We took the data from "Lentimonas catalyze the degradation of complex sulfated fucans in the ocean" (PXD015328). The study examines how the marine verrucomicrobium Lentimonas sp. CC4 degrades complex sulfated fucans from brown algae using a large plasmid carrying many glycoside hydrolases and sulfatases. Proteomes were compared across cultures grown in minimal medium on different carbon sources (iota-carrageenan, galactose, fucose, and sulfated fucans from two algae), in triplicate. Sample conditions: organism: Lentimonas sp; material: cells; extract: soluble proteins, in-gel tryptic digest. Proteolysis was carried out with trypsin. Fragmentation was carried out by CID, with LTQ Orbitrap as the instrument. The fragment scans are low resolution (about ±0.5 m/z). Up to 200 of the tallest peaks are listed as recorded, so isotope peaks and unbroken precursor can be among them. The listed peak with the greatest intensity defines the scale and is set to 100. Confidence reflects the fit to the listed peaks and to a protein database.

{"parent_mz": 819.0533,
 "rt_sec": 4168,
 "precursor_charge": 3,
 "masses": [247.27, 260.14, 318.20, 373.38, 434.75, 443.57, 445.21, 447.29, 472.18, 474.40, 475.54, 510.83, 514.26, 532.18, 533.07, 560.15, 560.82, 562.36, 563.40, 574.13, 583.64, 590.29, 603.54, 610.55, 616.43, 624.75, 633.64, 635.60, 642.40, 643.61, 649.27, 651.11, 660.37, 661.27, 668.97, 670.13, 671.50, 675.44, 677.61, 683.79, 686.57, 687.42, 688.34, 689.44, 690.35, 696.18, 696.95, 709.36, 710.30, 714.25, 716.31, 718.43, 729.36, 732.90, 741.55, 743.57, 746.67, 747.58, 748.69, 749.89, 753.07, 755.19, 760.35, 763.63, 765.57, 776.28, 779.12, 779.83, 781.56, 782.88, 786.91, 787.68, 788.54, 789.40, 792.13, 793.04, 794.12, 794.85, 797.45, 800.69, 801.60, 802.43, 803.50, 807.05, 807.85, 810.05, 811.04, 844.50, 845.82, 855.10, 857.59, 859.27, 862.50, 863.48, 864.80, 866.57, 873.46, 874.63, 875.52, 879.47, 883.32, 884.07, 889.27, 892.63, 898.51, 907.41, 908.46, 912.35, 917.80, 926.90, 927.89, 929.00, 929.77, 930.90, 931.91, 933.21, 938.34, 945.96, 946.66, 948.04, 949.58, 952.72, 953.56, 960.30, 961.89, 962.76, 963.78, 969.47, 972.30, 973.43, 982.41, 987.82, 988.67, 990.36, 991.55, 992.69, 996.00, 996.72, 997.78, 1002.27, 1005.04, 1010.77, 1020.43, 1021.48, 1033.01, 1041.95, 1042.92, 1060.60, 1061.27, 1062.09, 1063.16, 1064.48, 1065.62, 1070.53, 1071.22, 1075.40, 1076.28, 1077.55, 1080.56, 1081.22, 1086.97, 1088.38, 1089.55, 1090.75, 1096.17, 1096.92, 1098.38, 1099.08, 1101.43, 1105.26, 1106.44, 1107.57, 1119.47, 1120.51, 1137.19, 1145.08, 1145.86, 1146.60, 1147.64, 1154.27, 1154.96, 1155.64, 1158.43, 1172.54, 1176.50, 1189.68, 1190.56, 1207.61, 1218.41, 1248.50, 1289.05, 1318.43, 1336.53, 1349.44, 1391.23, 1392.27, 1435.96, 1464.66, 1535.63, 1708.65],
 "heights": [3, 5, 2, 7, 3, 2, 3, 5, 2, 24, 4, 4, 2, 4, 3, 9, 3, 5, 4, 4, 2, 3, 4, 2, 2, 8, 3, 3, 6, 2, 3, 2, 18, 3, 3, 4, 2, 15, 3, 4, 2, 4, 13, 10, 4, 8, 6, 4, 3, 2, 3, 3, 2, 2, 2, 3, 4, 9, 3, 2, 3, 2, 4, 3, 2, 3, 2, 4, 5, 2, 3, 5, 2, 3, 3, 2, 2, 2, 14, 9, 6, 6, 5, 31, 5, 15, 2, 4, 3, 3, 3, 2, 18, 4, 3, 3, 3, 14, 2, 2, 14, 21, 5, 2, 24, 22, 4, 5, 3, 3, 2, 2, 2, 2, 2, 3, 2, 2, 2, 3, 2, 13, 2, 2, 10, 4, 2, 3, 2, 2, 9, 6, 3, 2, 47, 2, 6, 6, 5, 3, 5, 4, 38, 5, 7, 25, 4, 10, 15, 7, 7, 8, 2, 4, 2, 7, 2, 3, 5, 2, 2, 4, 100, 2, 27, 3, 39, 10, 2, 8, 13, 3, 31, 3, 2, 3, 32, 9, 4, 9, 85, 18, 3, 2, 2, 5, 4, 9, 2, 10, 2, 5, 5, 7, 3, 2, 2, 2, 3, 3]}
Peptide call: M(+15.99)VAEDPTFIVETDEDSGETILK (confident, 99%)
PTMs: oxidation on M1
Calculated monoisotopic mass: 2454.1360 Da
Share of listed intensity explained: 50%
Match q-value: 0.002
Precursor neutral mass: 2454.138 Da
Assigned peaks: 1089.55 -> b20-H2O++ or y10-NH3; 1154.96 -> b21++ or y21++; 991.55 -> y9 or b18++; 1098.38 -> b20++; 1020.43 -> b9; 1145.86 -> b21-H2O++ or y21-H2O++; 1119.47 -> b10; 1096.17 -> y20-H2O++; 1041.95 -> b19++; 474.40 -> y4; 898.51 -> b16++; 907.41 -> b8; 862.50 -> y8; 660.37 -> y6; 675.44 -> b12++; 797.45 -> b14++; 1106.44 -> y10; 1060.60 -> y19-H2O++; 1248.50 -> b11; 1207.61 -> y11; 747.58 -> y7; 982.41 -> b18-H2O++; 624.75 -> b11++; 373.38 -> y3; 1336.53 -> y12; 260.14 -> y2; 562.36 -> b5; 447.29 -> b4; 1021.48 -> b9 iso1; 475.54 -> y4 iso1; 863.48 -> y8 iso1; 760.35 -> b7; 908.46 -> b8 iso1; 1120.51 -> b10 iso1; 1708.65 -> b15; 1107.57 -> y10 iso1; 748.69 -> y7 iso1; 661.27 -> y6 iso1; 318.20 -> b3; 1464.66 -> b13